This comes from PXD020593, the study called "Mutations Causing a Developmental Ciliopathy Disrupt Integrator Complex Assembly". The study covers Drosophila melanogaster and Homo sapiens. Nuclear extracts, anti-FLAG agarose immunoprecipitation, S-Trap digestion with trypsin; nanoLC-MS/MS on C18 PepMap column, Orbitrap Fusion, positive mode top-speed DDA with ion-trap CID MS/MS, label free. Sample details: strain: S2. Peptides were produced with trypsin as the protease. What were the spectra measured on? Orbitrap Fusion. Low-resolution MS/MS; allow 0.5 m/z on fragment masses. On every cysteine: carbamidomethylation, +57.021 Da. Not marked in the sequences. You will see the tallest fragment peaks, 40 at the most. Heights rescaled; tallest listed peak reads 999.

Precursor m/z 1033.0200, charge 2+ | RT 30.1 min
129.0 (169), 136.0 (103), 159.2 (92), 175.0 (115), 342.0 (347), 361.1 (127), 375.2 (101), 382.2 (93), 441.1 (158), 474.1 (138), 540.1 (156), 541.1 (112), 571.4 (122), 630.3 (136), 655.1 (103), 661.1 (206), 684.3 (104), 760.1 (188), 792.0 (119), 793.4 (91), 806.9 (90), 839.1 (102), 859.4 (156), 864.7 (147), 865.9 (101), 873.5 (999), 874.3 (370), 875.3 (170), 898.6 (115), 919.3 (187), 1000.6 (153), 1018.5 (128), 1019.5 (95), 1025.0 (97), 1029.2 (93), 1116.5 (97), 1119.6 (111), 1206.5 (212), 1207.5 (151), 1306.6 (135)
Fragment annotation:
129.0	y1-H2O
361.1	y3
474.1	y4
630.3	y6
661.1	b6
760.1	b7
873.5	y17 2+
919.3	y9
1018.5	y10
1019.5	y10 M+1
1119.6	y11
1206.5	y12
1207.5	y12 M+1
Top hit: GFDPN(deam)EVVSTVSSDGVLTLK, strong
Calculated mass: 2064.0263 Da; Explained intensity: 44%; Bond coverage: 10 of 19; Protein: Heat shock protein 27 (Hsp27, P02518); Position in protein: 142-161; Order not shown by the fragments: G1-D3, P4-E6, S12-D14, G15-V16, T18-K20